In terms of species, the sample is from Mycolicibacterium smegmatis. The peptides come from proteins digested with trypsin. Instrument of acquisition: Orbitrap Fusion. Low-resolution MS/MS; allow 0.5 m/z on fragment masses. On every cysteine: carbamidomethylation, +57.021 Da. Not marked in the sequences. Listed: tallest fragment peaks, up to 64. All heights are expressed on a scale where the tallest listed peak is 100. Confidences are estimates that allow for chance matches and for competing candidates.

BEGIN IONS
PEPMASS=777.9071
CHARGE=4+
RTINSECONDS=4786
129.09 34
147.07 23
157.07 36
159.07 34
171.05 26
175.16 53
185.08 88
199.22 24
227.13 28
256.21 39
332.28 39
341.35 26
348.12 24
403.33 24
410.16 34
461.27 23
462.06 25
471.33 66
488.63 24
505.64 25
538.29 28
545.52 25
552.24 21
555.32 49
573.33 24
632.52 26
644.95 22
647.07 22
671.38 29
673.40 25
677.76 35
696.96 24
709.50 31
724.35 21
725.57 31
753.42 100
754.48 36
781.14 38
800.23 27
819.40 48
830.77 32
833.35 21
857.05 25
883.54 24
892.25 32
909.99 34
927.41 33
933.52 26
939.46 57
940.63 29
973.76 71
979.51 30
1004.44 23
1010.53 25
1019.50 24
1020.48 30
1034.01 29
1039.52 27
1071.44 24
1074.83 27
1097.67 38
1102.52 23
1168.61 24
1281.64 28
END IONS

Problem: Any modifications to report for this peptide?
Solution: Yes. Reportable: oxidation on M11 and oxidation on M15.

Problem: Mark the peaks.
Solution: 147.07 = y1, 471.33 = y4, 671.38 = y6, 939.46 = y10, 1010.53 = y11, 1097.67 = y12, 1168.61 = y13, 1281.64 = y14, 800.23 = y17²⁺, 892.25 = y19²⁺, 927.41 = y20²⁺, 555.32 = b5, 753.42 = b7, 979.51 = b9, 129.09 = y1-H2O, 538.29 = b5-NH3, 833.35 = b8-NH3, 341.35 = a3, 185.08 = a2 or b3²⁺, 754.48 = b7 iso1, 940.63 = y10 iso1

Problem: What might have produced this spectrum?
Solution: VLRGEPTPEEM[Oxidation]AALM[Oxidation]AVLASAGGGPAEPVKK [0.99]

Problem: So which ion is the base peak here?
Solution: For m/z 753.42, the assignment is b7: the first 7 residues (VLRGEPT), charge 1+.